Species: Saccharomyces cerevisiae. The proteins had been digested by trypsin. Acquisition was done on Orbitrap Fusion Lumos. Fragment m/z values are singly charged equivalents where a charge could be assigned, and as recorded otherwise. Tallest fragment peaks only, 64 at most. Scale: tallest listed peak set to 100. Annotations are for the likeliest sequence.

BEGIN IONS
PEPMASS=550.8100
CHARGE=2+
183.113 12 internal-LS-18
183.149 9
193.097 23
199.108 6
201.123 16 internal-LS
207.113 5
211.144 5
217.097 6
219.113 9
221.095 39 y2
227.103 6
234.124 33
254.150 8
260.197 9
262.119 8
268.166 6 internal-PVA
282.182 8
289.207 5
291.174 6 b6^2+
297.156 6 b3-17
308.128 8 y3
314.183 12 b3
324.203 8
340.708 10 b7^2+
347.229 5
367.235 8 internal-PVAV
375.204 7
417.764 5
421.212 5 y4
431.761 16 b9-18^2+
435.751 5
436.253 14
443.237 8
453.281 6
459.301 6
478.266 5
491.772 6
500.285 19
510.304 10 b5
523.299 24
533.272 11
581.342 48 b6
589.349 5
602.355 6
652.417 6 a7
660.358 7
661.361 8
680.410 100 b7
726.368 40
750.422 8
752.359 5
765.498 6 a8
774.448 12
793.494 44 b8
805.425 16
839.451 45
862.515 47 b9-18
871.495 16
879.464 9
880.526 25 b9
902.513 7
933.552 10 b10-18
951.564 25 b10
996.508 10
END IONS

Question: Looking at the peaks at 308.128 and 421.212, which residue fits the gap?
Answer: The difference is 113.084, which corresponds to leucine or isoleucine (L/I), residue mass 113.084.

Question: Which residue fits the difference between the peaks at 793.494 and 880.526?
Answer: The observed gap, 87.032, agrees with the residue mass of serine (S), 87.032.

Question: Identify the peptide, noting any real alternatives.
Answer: KGQPVAVLSAM (0.99)